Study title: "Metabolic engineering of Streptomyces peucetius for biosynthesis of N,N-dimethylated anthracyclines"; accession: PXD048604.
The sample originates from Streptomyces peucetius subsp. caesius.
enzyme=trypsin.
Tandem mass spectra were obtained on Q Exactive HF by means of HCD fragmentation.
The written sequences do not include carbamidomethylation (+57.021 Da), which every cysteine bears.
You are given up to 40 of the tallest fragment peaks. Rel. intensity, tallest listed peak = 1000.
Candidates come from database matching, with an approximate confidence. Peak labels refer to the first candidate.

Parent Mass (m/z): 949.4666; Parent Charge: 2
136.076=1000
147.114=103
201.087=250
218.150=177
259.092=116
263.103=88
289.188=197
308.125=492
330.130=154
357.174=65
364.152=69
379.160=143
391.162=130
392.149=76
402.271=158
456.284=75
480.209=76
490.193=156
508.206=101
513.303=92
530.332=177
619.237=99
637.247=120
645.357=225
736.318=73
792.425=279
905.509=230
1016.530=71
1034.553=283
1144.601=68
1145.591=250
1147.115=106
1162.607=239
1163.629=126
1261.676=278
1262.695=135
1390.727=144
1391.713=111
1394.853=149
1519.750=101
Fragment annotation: 147.114 (y1 +K) | 218.150 (y2 +A) | 289.188 (y3 +A) | 402.271 (y4 +L) | 530.332 (y5 +Q) | 645.357 (y6 +D) | 792.425 (y7 +F) | 905.509 (y8 +L) | 1034.553 (y9 +E) | 1162.607 (y10 +Q) | 1261.676 (y11 +V) | 1390.727 (y12 +E) | 1519.750 (y13 +E) | 308.125 (b3 +SGY) | 379.160 (b4 +A) | 508.206 (b5 +E) | 637.247 (b6 +E) | 736.318 (b7 +V) | 513.303 (y5-NH3) | 1016.530 (y9-H2O) | 1144.601 (y10-H2O) | 1145.591 (y10-NH3) | 490.193 (b5-H2O) | 619.237 (b6-H2O) | 480.209 (a5) | 201.087 (internal-AE) | 259.092 (internal-EE) | 263.103 (internal-FD) | 330.130 (internal-AEE) | 364.152 (internal-YAE) | 391.162 (internal-FDQ) | 136.076 (immonium Y)
Sequence: SGYAEEVQELFDQLAAK
ID confidence: very high
Mods: none
Chemical formula: C84H128N20O30
Monoisotopic mass: 1896.9105 Da
Matched intensity: 88%
Cleavages seen: 14 of 16
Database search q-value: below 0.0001
Species: Streptomyces peucetius
Precursor neutral mass: 1896.919 Da